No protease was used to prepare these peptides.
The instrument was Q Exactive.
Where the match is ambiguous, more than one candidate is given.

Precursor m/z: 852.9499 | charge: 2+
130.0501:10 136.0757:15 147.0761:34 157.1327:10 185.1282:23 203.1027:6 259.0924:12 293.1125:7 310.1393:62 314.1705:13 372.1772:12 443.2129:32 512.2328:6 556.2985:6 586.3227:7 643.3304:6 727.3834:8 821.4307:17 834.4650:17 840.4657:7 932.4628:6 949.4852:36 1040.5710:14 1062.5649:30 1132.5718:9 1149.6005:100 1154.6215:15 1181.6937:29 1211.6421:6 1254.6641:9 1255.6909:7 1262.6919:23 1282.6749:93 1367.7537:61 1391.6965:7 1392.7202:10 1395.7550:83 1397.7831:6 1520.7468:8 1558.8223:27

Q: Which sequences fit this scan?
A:
#1 ALEEISLQRNQIYQ - firm

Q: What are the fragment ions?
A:
| m/z | ion |
|---|---|
| 147.08 | y(1) |
| 310.14 | y(2) |
| 821.43 | y(6) |
| 949.49 | y(7) |
| 1062.56 | y(8) |
| 1149.60 | y(9) |
| 1262.69 | y(10) |
| 185.13 | b(2) |
| 314.17 | b(3) |
| 443.21 | b(4) |
| 556.30 | b(5) |
| 643.33 | b(6) |
| 1040.57 | b(9) |
| 1154.62 | b(10) |
| 1282.67 | b(11) |
| 1395.76 | b(12) |
| 1558.82 | b(13) |
| 130.05 | y(1)-NH3 |
| 293.11 | y(2)-NH3 |
| 932.46 | y(7)-NH3 |
| 1132.57 | y(9)-NH3 |
| 157.13 | a(2) |
| 1367.75 | a(12) |
| 259.09 | int. EE |
| 372.18 | int. LEE |
| 136.08 | imm(Y) |

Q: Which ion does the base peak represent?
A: m/z 1149.6005 is assigned as y(9), that is, the last 9 residues (SLQRNQIYQ), charge 1+.